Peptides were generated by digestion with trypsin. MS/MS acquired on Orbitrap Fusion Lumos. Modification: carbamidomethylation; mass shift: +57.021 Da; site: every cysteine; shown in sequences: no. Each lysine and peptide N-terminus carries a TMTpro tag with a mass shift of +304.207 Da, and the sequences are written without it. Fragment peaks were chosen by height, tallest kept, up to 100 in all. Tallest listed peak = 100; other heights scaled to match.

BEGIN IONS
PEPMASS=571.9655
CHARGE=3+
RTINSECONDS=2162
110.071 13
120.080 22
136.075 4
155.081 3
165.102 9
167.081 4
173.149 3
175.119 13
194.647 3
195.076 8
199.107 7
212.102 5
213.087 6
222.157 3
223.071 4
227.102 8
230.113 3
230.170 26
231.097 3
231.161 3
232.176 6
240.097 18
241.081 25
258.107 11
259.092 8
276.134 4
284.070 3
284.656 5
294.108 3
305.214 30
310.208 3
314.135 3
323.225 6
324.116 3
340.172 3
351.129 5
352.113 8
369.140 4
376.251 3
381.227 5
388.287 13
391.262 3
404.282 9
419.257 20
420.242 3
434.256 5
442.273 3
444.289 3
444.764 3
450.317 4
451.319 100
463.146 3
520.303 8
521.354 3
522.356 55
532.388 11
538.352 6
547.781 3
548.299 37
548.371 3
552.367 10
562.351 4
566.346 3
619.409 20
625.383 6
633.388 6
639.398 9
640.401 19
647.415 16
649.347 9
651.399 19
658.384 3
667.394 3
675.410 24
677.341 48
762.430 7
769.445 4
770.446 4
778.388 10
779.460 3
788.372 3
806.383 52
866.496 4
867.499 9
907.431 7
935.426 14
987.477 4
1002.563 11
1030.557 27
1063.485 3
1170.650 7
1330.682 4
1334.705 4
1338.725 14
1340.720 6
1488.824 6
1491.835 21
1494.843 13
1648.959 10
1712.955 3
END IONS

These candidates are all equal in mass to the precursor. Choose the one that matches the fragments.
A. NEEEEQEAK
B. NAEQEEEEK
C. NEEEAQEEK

NEEEEQEAK (A).

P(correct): 99%
Fragment annotation:
y1 451.319
y2 522.356
b4 806.383
b3 677.341
b2 548.299
intact tag 305.214
b1 419.257
y3 651.399
b5 935.426
a4 778.388
a3 649.347
a2 520.303
y4-NH3 762.430
a5 907.431
y3-H2O 633.388
y4-H2O²⁺ 381.227
a1 391.262
y4 779.460
b6 1063.485
b4-H2O 788.372